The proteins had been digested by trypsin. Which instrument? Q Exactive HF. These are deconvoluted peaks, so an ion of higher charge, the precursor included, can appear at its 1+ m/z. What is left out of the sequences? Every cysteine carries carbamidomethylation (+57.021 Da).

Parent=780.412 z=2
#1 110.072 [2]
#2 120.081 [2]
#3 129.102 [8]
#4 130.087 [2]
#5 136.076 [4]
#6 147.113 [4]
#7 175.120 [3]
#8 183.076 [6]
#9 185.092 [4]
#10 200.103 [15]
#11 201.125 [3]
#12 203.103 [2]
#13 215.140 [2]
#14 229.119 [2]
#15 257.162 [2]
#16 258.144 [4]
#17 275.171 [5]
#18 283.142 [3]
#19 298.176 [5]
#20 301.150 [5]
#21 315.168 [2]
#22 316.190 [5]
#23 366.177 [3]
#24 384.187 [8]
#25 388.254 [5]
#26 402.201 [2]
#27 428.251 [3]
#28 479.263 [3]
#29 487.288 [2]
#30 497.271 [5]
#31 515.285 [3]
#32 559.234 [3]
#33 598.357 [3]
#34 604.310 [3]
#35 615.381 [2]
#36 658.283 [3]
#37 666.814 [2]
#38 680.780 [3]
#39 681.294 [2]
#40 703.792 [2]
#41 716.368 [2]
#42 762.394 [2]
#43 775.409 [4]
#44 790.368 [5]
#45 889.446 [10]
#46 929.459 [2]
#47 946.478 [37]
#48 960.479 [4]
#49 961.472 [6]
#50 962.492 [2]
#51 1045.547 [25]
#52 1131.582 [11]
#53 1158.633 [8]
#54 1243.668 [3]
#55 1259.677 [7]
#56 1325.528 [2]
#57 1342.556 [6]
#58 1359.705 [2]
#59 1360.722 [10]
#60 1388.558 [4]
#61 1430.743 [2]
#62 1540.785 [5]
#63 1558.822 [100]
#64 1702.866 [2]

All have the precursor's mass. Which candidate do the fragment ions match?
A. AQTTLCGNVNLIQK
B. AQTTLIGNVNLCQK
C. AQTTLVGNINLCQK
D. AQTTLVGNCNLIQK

D fits best.

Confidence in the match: very high
Assignments: 946.478 = y8, 1045.547 = y9, 200.103 = b2, 889.446 = y7, 1360.722 = y12, 129.102 = y1-18, 1158.633 = y10, 384.187 = b4-18, 1259.677 = y11, 183.076 = b2-17, 275.171 = y2, 497.271 = b5-18, 301.150 = b3, 388.254 = y3, 147.113 = y1, 258.144 = y2-17, 775.409 = y6, 185.092 = internal TT-18, 515.285 = b5, 598.357 = y5-17, 283.142 = b3-18, 130.087 = y1-17, 929.459 = y8-17, 257.162 = y2-18, 487.288 = a5, 615.381 = y5, 215.140 = internal TL, 402.201 = b4, 203.103 = internal TT